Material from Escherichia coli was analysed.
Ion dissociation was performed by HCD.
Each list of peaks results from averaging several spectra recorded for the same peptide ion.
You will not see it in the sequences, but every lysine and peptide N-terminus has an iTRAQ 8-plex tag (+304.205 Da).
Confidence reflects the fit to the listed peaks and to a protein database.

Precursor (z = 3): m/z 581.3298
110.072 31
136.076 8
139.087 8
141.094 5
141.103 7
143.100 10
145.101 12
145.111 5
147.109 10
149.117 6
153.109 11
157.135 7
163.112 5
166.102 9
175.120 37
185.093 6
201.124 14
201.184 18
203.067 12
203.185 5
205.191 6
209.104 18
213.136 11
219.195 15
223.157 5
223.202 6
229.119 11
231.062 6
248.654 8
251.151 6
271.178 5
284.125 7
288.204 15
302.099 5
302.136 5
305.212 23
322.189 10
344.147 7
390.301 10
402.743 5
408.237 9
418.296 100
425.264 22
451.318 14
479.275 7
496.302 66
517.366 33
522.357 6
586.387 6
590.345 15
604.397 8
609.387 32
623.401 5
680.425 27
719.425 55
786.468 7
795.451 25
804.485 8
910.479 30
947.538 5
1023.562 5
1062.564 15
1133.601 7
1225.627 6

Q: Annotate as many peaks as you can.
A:
175.120  y1 +R
288.204  y2 +I
425.264  y3 +H
213.136  y3(2+)
496.302  y4 +A
248.654  y4(2+)
609.387  y5 +I
680.425  y6 +A
795.451  y7 +D
910.479  y8 +D
1023.562  y9 +L
1225.627  y11 +SD
418.296  b1 +I
517.366  b2 +V
604.397  b3 +S
719.425  b4 +D
947.538  b6 +LD
1062.564  b7 +D
1133.601  b8 +A
271.178  y2-NH3
408.237  y3-NH3
479.275  y4-NH3
586.387  b3-H2O
390.301  a1
201.124  DL-CO internal
203.067  SD internal
209.104  AH internal
223.157  HI-CO internal
229.119  DL internal
231.062  DD internal
251.151  HI internal
284.125  VSD-H2O internal
302.099  DDA internal
302.136  VSD internal
322.189  IAH internal
344.147  DLD internal
110.072  H immonium
305.212  intact tag

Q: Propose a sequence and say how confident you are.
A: IVSDLDDAIAHIR
How sure: 99%

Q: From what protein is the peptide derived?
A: Gamma-glutamyl phosphate reductase (proA, P07004), residues 322 to 334.

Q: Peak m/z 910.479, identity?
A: m/z 910.479 is labelled y8, which refers to the last 8 residues (DDAIAHIR), charge 1+.